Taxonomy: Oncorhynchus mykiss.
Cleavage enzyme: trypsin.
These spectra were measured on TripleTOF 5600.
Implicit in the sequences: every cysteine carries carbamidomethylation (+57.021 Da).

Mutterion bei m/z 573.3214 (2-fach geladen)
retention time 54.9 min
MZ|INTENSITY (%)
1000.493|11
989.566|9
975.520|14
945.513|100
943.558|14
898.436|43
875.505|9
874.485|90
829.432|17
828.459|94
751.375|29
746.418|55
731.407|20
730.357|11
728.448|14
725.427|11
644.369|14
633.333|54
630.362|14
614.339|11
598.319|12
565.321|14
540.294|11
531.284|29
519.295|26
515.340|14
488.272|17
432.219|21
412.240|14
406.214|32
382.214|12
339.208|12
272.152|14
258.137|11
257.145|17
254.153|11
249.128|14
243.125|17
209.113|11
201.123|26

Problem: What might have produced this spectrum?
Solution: SLAGAINLMQK
Certainty: 99%

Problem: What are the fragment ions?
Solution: 201.123 b2+; 254.153 b3-H2O+; 382.214 b5-H2O+; 406.214 y3+; 519.295 y4+; 633.333 y5+; 746.418 y6+; 874.485 y8+; 945.513 y9+

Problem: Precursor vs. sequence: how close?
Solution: Computed m/z 573.3210, giving +0.7 ppm error.

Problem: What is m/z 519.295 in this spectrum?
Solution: What appears at m/z 519.295 is y4+, namely the last 4 residues (LMQK), charge 1+.

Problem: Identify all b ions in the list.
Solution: b2.

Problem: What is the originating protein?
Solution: Spectrin, beta, non-erythrocytic 5 (A0A8C7TQQ7), residues 1615 to 1625; it is shared, with other genes numbering 1.